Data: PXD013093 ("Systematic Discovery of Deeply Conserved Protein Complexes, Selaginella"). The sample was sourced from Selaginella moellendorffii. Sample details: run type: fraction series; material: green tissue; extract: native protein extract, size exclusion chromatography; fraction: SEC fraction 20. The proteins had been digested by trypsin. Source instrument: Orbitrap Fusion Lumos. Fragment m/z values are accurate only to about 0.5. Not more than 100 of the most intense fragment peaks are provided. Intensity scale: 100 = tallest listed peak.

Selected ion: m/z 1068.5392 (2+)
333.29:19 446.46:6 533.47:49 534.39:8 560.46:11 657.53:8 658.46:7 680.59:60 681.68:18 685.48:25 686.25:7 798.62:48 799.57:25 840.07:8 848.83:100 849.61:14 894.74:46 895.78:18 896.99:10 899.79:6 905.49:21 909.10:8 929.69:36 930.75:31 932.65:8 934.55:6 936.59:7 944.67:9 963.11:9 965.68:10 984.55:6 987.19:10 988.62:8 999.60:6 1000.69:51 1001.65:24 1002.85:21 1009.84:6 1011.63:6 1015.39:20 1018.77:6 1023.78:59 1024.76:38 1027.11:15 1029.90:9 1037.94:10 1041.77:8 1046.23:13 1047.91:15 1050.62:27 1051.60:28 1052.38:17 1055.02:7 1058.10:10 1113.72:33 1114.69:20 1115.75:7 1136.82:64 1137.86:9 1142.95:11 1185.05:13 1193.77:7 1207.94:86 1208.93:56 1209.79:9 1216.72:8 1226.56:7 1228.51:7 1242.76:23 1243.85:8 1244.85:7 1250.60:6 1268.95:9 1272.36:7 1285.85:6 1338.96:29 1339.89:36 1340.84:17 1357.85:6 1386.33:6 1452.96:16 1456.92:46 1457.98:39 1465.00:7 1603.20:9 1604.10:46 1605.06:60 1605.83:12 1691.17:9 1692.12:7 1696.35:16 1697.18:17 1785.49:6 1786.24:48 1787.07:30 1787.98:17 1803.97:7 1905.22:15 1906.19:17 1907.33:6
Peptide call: [Gln->pyro-Glu]-QTDLPFLMAIEDVFSITGR
Match probability: 0.99
Mods: cyclisation to pyroglutamate on the N-terminus
Chemical formula: C97H150N22O30S
Precursor mass error: +1.4 ppm
Explained intensity: 59%
Precursor neutral mass: 2135.064 Da
Order taken from the database: Q1-L4, P5-F6, G18-R19
Labelled peaks:
848.83 y15^2
1207.94 y11
1136.82 y10
680.59 y6
1023.78 y9
1208.93 y11+i
1000.69 b9
533.47 y5
798.62 b7
894.74 y8
1604.10 b14
1456.92 b13
1457.98 b13+i
1024.76 y9+i
1339.89 b12-18
929.69 b8
1113.72 b10
1338.96 y12
799.57 b7+i
685.48 b6
1001.65 b9+i
1242.76 b11
1114.69 b10+i
333.29 y3
681.68 y6+i
895.78 y8+i
1905.22 b17
1137.86 y10+i
657.53 a6
534.39 y5+i
1243.85 b11+i
1803.97 b16
446.46 y4
1357.85 b12